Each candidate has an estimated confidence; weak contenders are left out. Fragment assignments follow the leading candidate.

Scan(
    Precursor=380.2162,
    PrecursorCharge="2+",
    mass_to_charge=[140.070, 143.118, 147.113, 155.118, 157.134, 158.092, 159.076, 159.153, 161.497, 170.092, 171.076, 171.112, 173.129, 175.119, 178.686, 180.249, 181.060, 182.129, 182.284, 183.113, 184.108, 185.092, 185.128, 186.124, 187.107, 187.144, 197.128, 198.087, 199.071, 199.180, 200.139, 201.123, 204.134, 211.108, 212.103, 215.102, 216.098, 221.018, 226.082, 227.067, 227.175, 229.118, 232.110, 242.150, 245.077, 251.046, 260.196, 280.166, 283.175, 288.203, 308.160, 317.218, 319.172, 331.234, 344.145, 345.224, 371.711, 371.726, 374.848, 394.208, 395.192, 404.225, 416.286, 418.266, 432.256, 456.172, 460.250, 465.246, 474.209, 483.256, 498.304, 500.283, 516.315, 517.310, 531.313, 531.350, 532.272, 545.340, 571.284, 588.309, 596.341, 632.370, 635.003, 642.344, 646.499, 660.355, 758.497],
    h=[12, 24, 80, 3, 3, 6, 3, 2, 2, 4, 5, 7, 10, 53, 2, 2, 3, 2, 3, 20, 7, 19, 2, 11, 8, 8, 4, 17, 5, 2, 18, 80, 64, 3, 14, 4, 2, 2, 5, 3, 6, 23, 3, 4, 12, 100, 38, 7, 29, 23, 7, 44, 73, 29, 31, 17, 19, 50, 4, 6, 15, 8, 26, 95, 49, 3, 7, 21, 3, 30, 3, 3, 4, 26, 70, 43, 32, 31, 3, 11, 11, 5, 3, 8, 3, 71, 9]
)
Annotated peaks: y1 +K = 147.113, y2 +G = 204.134, y3 +L = 317.218, y4 +V = 416.286, y5 +D = 531.313, y6 +E = 660.355, b2 +VE = 229.118, b3 +D = 344.145, y2-H2O = 186.124, y2-NH3 = 187.107, y6-H2O = 642.344, b2-H2O = 211.108, a2 = 201.123
Best match: VEDVLGK [very high, 99%]
Formula: C33H58N8O12; Calculated monoisotopic mass: 758.4174 Da; Cleavages seen: 6 of 6; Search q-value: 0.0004; Protein's organism: Mus musculus; Measured neutral mass: 758.418 Da; Stretches of unproven order: none

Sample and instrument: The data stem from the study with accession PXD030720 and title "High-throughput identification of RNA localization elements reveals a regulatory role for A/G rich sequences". Organism: Mus musculus. Conditions of this sample: material: RNA pull-down eluate from differentiated neuronal cell lysate; extract: desthiobiotinylated RNA affinity purification. Protein digestion was performed with trypsin. Instrument: Q Exactive HF. The software merged each recognised isotope cluster into one peak at charge 1.